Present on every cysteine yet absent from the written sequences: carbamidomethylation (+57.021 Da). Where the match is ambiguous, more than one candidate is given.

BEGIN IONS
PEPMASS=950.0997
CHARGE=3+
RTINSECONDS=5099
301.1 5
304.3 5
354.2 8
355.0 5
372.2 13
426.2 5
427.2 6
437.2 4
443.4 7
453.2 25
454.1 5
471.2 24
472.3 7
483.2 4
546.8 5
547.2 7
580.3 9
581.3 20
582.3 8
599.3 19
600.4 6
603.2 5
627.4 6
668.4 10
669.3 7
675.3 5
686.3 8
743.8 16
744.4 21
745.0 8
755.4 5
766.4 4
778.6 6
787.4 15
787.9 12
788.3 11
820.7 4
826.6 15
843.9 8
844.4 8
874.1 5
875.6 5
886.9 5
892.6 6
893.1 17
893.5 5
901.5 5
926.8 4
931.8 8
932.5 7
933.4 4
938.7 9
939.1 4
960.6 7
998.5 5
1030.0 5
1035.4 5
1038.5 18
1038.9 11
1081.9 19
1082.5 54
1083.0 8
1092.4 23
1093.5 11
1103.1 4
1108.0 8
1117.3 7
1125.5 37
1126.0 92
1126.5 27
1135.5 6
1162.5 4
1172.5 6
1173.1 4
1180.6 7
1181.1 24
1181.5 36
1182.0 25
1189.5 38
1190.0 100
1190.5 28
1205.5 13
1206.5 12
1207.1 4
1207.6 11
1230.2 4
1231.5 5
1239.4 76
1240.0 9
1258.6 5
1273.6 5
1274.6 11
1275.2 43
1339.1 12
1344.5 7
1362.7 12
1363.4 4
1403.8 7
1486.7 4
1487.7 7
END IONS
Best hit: ATGAAVQSSCNDLSPAILGSCAHFEER (prob. 99%)
Molecular formula: C117H186N36O43S2
Calculated mass: 2847.2916 Da
Mass error: -5.0 ppm
Intensity explained: 45%
Bonds covered: 15 of 26
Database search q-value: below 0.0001
Protein match: T-complex protein 1 subunit eta (AB1Y20_012104, A0AB34IPZ6)
Organism: Prymnesium parvum
Peak labels: 301.1 = b(4) | 354.2 = b(5)-H2O | 372.2 = b(5) | 453.2 = b(6)-H2O | 454.1 = b(6)-H2O iso1 | 471.2 = b(6) | 472.3 = b(6) iso1 | 546.8 = y(9)^2 | 580.3 = y(4) | 581.3 = b(7)-H2O | 599.3 = b(7) | 600.4 = b(7) iso1 | 603.2 = y(10)^2 | 668.4 = b(8)-H2O | 686.3 = b(8) | 743.8 = y(13)^2 | 755.4 = b(9)-H2O | 787.4 = y(14)^2 | 788.3 = y(6) | 826.6 = y(22)^3 | 843.9 = y(15)^2 | 901.5 = y(16)^2 | 1035.4 = y(8) | 1038.5 = y(18)^2 | 1081.9 = y(19)^2 | 1092.4 = y(9) | 1093.5 = y(9) iso1 | 1125.5 = y(20)^2 | 1162.5 = b(12) | 1190.0 = y(21)^2 | 1205.5 = y(10) | 1206.5 = y(10) iso1 | 1239.4 = y(22)^2 | 1274.6 = y(23)^2 | 1344.5 = b(14)-H2O | 1362.7 = b(14) | 1486.7 = y(13)

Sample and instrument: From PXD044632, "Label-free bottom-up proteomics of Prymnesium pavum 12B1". The analysed material came from Prymnesium parvum. enzyme=trypsin. Spectra were recorded on Orbitrap Fusion using CID fragmentation. Low-resolution MS/MS; allow 0.5 m/z on fragment masses.